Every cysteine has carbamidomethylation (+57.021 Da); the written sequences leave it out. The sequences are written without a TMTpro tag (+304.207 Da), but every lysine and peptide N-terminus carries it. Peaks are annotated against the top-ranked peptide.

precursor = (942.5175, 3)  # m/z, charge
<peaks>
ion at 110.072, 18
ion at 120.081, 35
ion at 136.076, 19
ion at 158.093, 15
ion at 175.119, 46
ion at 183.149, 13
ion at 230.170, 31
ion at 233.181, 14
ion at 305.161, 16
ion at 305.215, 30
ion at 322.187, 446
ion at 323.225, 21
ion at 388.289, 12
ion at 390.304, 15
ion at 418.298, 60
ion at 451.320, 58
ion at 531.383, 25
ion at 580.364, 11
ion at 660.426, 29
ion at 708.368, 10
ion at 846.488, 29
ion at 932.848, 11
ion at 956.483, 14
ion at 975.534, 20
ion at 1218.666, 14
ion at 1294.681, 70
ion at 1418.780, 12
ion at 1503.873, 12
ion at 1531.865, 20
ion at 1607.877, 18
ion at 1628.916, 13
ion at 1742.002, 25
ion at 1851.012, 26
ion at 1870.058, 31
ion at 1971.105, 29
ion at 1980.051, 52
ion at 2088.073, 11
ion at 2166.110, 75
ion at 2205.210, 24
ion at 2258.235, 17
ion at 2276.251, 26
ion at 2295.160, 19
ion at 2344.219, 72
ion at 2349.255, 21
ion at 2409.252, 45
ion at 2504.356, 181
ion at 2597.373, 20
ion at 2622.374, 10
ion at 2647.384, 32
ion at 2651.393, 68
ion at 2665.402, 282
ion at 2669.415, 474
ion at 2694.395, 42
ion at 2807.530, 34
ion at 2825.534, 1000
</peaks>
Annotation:
mz,ion
2825.53,p
322.19,y2
2504.36,b20
2166.11,y19
1294.68,y11
418.30,b1
1980.05,y17
175.12,y1
120.08,imm. F
1870.06,b14
305.22,tag ion
846.49,b5
660.43,b3
1971.11,b15
2276.25,b18
1851.01,y16
1742.00,b13
531.38,b2
2205.21,b17
1531.87,b11
975.53,b6
2295.16,y20
1607.88,y14
2258.24,b18-H2O
305.16,y2-NH3
158.09,y1-NH3
390.30,a1
1218.67,b8
956.48,y8
1628.92,b12
1503.87,a11
1418.78,b10
708.37,y6
Proposed peptide: LLEGEESRISLPIQTFSAIN[+0.9840]FR 99%
Modified residues: deamidation on N20
Elemental formula: C121[13C]7H206N30[15N]2O39
Theoretical neutral mass: 2824.5295 Da
Precursor error: +0.4 ppm
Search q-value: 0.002
Organism: Python bivittatus
Measured neutral mass: 2824.531 Da
Stretches of unproven order: G4-E5, S7-R8, I9-S10, I19-N20

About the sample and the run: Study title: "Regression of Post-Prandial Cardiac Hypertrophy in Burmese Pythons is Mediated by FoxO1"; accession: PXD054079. The sample derives from Python bivittatus. Recorded for this sample: material: heart ventricle tissue; mixed: pooled feeding timepoints (TMT multiplex). Enzyme used for proteolysis: trypsin. MS/MS acquired on Q Exactive HF-X. Note that fragments of known charge are reported as if singly charged.